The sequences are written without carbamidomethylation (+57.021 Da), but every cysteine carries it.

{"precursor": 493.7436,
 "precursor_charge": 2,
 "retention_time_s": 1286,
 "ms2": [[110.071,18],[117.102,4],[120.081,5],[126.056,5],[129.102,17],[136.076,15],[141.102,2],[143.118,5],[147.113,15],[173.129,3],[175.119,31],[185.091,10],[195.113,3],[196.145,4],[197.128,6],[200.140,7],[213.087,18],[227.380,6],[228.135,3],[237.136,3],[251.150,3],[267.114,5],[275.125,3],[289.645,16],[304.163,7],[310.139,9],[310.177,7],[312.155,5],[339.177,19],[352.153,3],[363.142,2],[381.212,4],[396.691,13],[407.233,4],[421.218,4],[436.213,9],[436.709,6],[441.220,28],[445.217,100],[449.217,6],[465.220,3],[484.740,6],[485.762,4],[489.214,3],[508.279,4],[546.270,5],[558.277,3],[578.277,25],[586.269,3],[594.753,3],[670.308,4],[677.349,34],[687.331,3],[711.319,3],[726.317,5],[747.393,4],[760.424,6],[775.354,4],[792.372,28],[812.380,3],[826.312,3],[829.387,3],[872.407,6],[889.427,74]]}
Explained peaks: 110.071: H immonium, 175.119: y1, 197.128: b2-CH4SO, 304.163: y2, 441.220: y3, 484.740: precursor-H2O²⁺, 546.270: b4
ID: M[Oxidation]LERHER
Est. probability: 0.40

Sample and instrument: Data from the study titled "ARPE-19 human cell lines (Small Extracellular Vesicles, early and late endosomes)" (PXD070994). Sample species: Homo sapiens. Cleavage enzyme: trypsin. MS used: Q Exactive HF.